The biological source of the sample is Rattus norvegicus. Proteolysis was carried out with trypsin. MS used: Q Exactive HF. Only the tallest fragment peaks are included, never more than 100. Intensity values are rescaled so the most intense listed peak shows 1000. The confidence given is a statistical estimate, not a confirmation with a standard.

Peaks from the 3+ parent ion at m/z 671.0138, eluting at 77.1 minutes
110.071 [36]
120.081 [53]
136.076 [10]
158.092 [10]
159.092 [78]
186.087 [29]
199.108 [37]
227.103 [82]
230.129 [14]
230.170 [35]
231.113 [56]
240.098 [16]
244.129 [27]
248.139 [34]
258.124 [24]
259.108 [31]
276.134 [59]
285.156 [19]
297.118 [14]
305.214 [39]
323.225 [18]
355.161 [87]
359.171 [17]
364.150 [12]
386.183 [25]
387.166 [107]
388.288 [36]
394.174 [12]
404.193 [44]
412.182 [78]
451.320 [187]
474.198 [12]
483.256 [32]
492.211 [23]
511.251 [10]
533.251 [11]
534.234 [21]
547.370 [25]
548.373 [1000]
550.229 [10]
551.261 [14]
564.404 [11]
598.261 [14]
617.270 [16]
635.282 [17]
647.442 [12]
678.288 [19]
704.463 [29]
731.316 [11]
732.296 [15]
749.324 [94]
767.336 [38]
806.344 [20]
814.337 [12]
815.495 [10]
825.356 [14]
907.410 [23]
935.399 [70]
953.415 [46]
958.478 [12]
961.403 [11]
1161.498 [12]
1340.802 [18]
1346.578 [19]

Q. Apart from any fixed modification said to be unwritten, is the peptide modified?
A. Modified: yes (a TMTpro tag on K14).

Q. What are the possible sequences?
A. QFQFTDWPEQGVPK[+304.2071]
Confidence: confident

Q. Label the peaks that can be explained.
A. immonium F (120.081), QG-CO internal (158.092), immonium W (159.092), QG internal (186.087), PE-CO internal (199.108), PE internal (227.103), a2+ (248.139), b2-H2O+ (258.124), b2-NH3+ (259.108), b2+ (276.134), QGV internal (285.156), cleaved tag (305.214), PEQ internal (355.161), FTD internal (364.150), b3-H2O+ (386.183), b3-NH3+ (387.166), b3+ (404.193), PEQG internal (412.182), y1+ (451.320), QFTD internal (492.211), PEQGV internal (511.251), b4-H2O+ (533.251), b4-NH3+ (534.234), y2+ (548.373), FTDW internal (550.229), b4+ (551.261), b5-NH3+ (635.282), y3+ (647.442), y4+ (704.463), b6-H2O+ (749.324), b6+ (767.336), y5-NH3+ (815.495), b7-H2O+ (935.399), b7+ (953.415), b9-H2O+ (1161.498), b11-H2O+ (1346.578)

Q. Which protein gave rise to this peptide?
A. Receptor-type tyrosine-protein phosphatase F (Ptprf, Q64604), residues 1788 to 1801; it is shared, with other genes numbering 6.

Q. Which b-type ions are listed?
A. b2, b3, b4, b6 and b7.